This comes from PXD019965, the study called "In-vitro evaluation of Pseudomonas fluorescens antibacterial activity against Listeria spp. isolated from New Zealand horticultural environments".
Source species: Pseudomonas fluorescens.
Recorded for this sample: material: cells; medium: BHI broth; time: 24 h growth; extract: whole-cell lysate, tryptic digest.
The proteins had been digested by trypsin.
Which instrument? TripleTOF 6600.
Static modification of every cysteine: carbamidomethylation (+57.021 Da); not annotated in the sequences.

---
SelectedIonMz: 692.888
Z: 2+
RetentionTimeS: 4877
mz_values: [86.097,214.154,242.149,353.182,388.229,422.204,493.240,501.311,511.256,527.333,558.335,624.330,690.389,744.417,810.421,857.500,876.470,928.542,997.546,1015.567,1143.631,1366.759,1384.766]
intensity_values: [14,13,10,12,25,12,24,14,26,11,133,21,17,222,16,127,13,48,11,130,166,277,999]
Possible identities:
1) QLQSALWGLGGVR: 99%
Modifications: none
Elemental formula: C62H101N19O17
Monoisotopic mass: 1383.7623 Da
Cleavages seen: 8 of 12
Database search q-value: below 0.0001
Species: Pseudomonas fluorescens
Neutral mass: 1383.761 Da
Marked peaks: 86.097: imm. L/I; 214.154: a2; 242.149: b2; 353.182: b3-NH3; 388.229: y4; 501.311: y5; 511.256: b5-NH3; 558.335: y6; 624.330: b6-NH3; 744.417: y7; 810.421: b7-NH3; 857.500: y8; 928.542: y9; 997.546: b9; 1015.567: y10; 1143.631: y11; 1384.766: precursor